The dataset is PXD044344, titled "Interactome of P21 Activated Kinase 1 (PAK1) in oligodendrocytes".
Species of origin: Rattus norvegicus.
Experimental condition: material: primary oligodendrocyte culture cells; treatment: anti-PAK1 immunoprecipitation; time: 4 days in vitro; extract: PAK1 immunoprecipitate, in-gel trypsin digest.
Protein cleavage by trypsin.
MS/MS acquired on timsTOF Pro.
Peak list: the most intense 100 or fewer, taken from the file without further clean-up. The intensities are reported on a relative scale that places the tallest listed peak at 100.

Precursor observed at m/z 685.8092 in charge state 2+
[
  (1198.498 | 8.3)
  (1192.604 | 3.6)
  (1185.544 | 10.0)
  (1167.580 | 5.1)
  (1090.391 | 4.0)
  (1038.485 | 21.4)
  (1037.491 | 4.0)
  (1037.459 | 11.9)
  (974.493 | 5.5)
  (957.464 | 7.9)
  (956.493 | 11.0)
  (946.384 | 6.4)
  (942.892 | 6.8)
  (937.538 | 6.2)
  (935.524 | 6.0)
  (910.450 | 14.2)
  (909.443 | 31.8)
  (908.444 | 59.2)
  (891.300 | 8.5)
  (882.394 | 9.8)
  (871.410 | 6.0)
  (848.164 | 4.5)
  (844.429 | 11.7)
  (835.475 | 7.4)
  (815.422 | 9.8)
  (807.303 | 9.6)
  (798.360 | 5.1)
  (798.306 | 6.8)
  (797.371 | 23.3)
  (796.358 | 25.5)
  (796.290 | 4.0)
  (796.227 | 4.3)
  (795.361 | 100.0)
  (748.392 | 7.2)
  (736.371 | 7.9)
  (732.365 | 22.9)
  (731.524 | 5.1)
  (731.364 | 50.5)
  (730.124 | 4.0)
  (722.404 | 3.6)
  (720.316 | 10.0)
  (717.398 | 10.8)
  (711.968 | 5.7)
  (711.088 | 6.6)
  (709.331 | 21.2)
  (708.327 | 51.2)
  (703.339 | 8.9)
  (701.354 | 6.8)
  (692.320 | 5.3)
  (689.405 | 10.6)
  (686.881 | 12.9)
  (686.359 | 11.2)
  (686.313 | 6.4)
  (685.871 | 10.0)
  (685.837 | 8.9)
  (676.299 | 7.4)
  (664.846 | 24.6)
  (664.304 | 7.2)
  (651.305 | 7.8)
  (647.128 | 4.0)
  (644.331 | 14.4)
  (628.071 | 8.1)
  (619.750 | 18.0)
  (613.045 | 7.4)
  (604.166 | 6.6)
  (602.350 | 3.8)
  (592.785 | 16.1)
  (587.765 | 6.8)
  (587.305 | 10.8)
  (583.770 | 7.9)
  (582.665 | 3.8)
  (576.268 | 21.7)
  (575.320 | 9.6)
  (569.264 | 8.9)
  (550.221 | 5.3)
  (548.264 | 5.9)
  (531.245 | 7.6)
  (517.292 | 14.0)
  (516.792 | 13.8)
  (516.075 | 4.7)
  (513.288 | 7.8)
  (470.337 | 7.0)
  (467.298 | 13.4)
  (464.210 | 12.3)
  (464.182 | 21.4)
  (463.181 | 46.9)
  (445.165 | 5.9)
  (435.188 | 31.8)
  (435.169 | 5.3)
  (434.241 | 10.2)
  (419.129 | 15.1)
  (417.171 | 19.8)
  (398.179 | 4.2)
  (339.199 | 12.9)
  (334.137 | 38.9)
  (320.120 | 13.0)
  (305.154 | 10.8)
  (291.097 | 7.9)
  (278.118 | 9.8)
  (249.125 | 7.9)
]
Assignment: N[Deamidated]AFEISGSM[Oxidation]IER
Estimated probability: 0.98
Modifications: deamidation on N1 and oxidation on M9
Molecular formula: C57H91N15O22S
Monoisotopic mass: 1369.6184 Da
Precursor mass error: -10.6 ppm
Matched intensity: 48%
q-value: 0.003
Organism: Rattus norvegicus
Neutral mass: 1369.604 Da
Order not shown by the fragments: N1-A2, S8-R12
Peak assignments: 651.31 is y(5) | 708.33 is y(6) | 795.36 is y(7) | 398.18 is y(7) 2+ | 908.44 is y(8) | 1037.49 is y(9) | 592.79 is y(10) 2+ | 334.14 is b(3) | 463.18 is b(4) | 576.27 is b(5) | 720.32 is b(7) | 644.33 is y(6)-CH4SO | 731.36 is y(7)-CH4SO | 583.77 is y(10)-H2O 2+ | 445.17 is b(4)-H2O | 435.19 is a(4) | 548.26 is a(5) | 692.32 is a(7) | 464.18 is b(4) isotope | 709.33 is y(6) isotope | 732.37 is y(7)-CH4SO isotope | 796.36 is y(7) isotope | 909.44 is y(8) isotope | 910.45 is y(8) 2nd isotope